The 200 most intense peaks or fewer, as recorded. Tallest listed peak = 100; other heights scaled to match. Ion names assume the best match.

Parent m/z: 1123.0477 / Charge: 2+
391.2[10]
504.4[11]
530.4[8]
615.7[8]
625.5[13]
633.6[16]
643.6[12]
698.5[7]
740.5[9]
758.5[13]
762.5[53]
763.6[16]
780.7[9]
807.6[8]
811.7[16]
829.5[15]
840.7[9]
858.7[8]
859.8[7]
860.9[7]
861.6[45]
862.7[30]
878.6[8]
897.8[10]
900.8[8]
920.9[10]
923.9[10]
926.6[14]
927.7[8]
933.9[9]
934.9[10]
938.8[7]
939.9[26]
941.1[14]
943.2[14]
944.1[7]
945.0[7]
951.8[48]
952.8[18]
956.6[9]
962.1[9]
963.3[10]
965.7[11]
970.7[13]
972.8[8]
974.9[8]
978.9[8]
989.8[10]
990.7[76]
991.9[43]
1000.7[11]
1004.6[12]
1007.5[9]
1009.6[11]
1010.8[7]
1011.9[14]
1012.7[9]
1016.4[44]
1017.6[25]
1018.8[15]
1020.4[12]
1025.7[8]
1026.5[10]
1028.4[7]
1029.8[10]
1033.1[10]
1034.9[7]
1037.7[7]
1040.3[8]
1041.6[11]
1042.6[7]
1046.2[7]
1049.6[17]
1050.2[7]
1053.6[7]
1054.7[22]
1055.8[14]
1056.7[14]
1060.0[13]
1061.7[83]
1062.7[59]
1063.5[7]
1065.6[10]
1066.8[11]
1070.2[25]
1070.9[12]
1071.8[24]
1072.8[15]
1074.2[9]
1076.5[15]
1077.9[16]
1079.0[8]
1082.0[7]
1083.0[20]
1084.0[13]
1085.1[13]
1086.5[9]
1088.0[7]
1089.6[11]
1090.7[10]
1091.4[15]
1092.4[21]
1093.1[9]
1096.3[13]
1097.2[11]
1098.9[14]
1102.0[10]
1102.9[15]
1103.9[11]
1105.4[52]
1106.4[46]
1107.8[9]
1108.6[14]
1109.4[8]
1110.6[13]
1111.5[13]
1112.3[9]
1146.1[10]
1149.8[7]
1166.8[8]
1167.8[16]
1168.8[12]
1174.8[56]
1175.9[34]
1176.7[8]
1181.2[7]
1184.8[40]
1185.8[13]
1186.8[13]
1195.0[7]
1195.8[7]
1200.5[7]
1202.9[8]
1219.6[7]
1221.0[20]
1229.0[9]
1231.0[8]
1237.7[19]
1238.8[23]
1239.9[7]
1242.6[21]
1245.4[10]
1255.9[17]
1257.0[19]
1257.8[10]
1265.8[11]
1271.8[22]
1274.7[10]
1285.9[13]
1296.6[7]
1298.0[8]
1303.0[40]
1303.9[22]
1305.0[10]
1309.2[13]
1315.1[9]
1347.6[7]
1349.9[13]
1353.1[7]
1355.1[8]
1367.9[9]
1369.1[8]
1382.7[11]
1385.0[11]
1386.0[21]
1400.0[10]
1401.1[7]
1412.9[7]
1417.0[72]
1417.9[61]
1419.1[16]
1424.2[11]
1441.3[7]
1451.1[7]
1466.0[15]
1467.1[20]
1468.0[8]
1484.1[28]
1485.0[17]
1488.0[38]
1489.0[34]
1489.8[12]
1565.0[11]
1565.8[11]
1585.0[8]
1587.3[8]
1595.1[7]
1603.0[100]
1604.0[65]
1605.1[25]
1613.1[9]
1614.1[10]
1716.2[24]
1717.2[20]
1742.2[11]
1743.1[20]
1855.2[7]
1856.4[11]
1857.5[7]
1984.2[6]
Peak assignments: 504.4 y4 | 530.4 b4 | 625.5 b5-18 | 633.6 y5 | 643.6 b5 | 740.5 b6-18 | 758.5 b6 | 762.5 y6 | 763.6 y6 iso1 | 811.7 b7-18 | 829.5 b7 | 858.7 y15^2 | 861.6 y7 | 862.7 y7 iso1 | 926.6 b8-17 | 927.7 b8-17 iso1 | 951.8 y16^2 | 990.7 y8 | 991.9 y8 iso1 | 1016.4 y17^2 | 1054.7 b9-17 | 1055.8 b9-17 iso1 | 1061.7 y9 | 1062.7 y9 iso1 | 1071.8 b9 | 1072.8 b9 iso1 | 1166.8 b10-18 | 1167.8 b10-17 | 1168.8 b10-17 iso1 | 1174.8 y10 | 1175.9 y10 iso1 | 1184.8 b10 | 1185.8 b10 iso1 | 1238.8 b11-17 | 1239.9 b11-17 iso1 | 1255.9 b11 | 1303.0 y11 | 1303.9 y11 iso1 | 1367.9 b12-17 | 1369.1 b12-17 iso1 | 1417.0 y12 | 1417.9 y12 iso1 | 1466.0 b13-18 | 1488.0 y13 | 1489.0 y13 iso1 | 1585.0 y14-18 | 1595.1 b14-18 | 1603.0 y14 | 1604.0 y14 iso1 | 1716.2 y15 | 1717.2 y15 iso1 | 1855.2 b16 | 1984.2 b17
Sequence: TIEWLDANQLAEVEELEDK (99%)
PTMs: none
Formula: C98H153N23O37
Calculated mass: 2244.0798 Da
Bond coverage: 16 of 18
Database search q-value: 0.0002

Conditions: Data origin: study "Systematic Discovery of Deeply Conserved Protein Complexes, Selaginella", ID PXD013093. The sample was taken from Selaginella moellendorffii. Sample conditions: run type: fraction series; material: green tissue; extract: native protein extract, size exclusion chromatography; fraction: SEC fraction 05. Proteolysis was carried out with trypsin. The experiment used Orbitrap Fusion Lumos as its mass spectrometer. The fragment scans are low resolution (about ±0.5 m/z).